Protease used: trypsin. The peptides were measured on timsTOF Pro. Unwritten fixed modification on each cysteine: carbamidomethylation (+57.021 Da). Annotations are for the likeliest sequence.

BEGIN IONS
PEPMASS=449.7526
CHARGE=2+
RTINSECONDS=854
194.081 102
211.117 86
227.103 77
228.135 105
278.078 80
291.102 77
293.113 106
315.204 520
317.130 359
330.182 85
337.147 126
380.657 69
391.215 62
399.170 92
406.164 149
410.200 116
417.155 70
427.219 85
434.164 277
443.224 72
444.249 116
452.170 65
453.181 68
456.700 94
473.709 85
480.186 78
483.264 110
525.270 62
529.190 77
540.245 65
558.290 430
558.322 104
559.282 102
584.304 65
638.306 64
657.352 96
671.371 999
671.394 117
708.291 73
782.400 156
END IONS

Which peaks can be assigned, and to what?
315.204 = y(3), 444.249 = y(4), 558.290 = y(6), 671.371 = y(7), 228.135 = b(2), 584.304 = b(6), 427.219 = y(4)-NH3, 483.264 = y(5)-H2O, 782.400 = y(8)-NH3, 391.215 = y(8)-H2O++, 227.103 = internal EP

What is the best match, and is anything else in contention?
#1 VQLGGEPAK (99%)

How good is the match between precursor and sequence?
Calculated m/z: 449.7533; error: -1.5 ppm.

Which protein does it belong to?
ABC transporter, periplasmic substrate-binding protein, hypothetical (BruAb1_0220, Q57FF5), residues 282 to 290.